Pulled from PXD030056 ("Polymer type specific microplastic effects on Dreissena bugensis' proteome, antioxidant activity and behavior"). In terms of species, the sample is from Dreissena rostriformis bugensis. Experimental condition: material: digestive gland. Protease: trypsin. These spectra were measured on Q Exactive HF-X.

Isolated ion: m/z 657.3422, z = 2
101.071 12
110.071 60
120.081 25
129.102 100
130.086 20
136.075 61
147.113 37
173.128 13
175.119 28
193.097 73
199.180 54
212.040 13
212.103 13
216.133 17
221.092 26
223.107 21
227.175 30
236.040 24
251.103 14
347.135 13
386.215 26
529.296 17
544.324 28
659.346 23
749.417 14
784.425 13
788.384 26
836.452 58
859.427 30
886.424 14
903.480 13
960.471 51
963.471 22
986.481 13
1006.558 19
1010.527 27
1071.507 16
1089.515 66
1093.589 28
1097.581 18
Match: GYSGISMETLKK 0.90
Modified residues: none; Theoretical neutral mass: 1312.6697 Da; Mass error: +0.1 ppm; Intensity explained: 38%; Bond coverage: 5 of 11; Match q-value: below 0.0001; From protein: Histidine ammonia-lyase (DPMN_004066, A0A9D4RT81); Location: 220-231
Labelled peaks: 129.102 -> y1-H2O, 130.086 -> y1-NH3, 136.075 -> imm(Y), 147.113 -> y1, 193.097 -> a2, 221.092 -> b2, 347.135 -> b4-H2O, 749.417 -> y6, 836.452 -> y7, 1006.558 -> y9, 1093.589 -> y10